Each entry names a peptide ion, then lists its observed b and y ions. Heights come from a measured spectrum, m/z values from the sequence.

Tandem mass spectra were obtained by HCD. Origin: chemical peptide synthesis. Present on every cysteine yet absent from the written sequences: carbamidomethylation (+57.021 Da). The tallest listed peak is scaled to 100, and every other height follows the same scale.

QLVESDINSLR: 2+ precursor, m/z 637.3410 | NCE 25
175.119 7 y1
242.150 50 b2
288.203 4 y2
341.218 25 b3
375.235 11 y3
467.235 7 y8 2+
470.261 4 b4
489.278 29 y4
516.770 11 y9 2+
602.362 25 y5
717.389 29 y6
804.421 82 y7
933.464 100 y8
1032.532 89 y9
1145.616 4 y10

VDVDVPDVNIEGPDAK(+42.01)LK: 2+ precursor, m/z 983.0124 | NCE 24
147.113 2 y1
215.103 11 b2
260.197 3 y2
314.171 14 b3
429.198 72 b4
430.302 2 y3
501.340 3 y4
528.266 32 b5
625.319 2 b6
713.419 5 y6
719.383 42 y13 2+
740.346 3 b7
768.917 7 y14 2+
770.441 20 y7
839.415 4 b8
899.483 17 y8
953.457 2 b9
1012.567 6 y9
1066.542 3 b10
1126.610 18 y10
1195.584 2 b11
1225.679 5 y11
1340.706 4 y12
1437.758 100 y13
1536.827 2 y14
1651.854 2 y15

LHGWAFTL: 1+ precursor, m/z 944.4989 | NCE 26
251.150 42 b2
308.172 24 b3
494.251 45 b4
565.288 87 b5
694.356 23 y6
712.357 100 b6
813.404 69 b7
831.415 30 y7

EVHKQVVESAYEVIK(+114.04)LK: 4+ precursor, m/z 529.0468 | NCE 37
147.113 19 y1
208.115 2 b5 3+
229.118 20 b2
260.197 36 y2
308.213 5 y4 2+
361.203 2 b6 2+
366.177 12 b3
410.737 2 b7 2+
475.259 3 b8 2+
494.272 6 b4
500.256 1 b13 3+
502.335 100 y3
518.775 6 b9 2+
554.293 18 b10 2+
615.419 73 y4
622.331 13 b5
635.825 3 b11 2+
700.346 3 b12 2+
714.487 24 y5
721.399 12 b6
820.468 6 b7
843.530 7 y6
949.510 6 b8
1036.542 2 b9
1107.579 8 b10
1270.643 1 b11

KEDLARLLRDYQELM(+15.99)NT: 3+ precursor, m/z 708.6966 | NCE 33
120.066 32 y1
234.108 29 y2
258.145 4 b2
357.201 1 b6 2+
373.172 7 b3
381.144 10 y3
486.256 1 b4
494.228 1 y4
548.335 5 b9 2+
605.849 42 b10 2+
687.380 24 b11 2+
751.410 17 b12 2+
815.931 100 b13 2+
819.917 1 y13 2+
872.473 65 b14 2+
876.459 3 y14 2+
933.973 4 y15 2+
945.991 39 b15 2+
998.494 6 y16 2+
1003.012 9 b16 2+

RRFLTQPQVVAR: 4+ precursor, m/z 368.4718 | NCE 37
157.108 9 b2 2+
173.116 2 y3 2+
175.119 69 y1
230.643 9 b3 2+
246.156 51 y2
287.185 10 b4 2+
313.210 3 b2
335.206 2 y6 2+
337.708 64 b5 2+
345.224 100 y3
401.738 96 b6 2+
444.293 79 y4
450.264 26 b7 2+
460.278 3 b3
514.293 14 b8 2+
572.352 11 y5
573.362 5 b4
613.362 7 b10 2+
669.404 2 y6
674.410 5 b5
802.468 5 b6

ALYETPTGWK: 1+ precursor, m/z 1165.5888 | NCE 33
185.128 4 b2
333.192 6 y2
348.192 6 b3
390.214 15 y3
477.234 6 b4
491.261 6 y4
578.282 7 b5
588.314 100 y5
689.362 23 y6
818.404 9 y7
833.404 3 b8
981.468 10 y8
1019.483 4 b9

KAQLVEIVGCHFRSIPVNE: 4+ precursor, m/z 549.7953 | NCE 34
110.071 11 imm H
148.060 100 y1
200.139 4 b2
262.103 17 y2
270.679 2 b5 2+
328.198 11 b3
335.200 1 b6 2+
441.282 38 b4
458.225 6 y4
513.614 3 b13 3+
540.350 15 b5
542.624 16 b14 3+
549.802 6 b10 2+
580.319 34 b15 3+
612.670 17 b16 3+
645.693 7 b17 3+
658.314 2 y11 2+
669.393 20 b6
683.707 5 b18 3+
691.866 2 b12 2+
707.848 2 y12 2+
782.477 8 b7
813.433 7 b14 2+
814.442 5 y7
828.912 2 y14 2+
869.975 16 b15 2+
968.035 2 b17 2+

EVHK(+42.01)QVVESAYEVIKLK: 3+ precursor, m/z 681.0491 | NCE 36
147.113 31 y1
229.118 31 b2
260.197 28 y2
332.674 11 b5 2+
366.177 10 b3
382.208 10 b6 2+
388.292 37 y3
431.743 8 b7 2+
501.376 37 y4
536.283 28 b4
600.444 40 y5
664.341 76 b5
729.487 49 y6
763.410 100 b6
862.478 35 b7
892.550 41 y7
963.587 11 y8
991.521 10 b8
1050.619 30 y9
1179.662 33 y10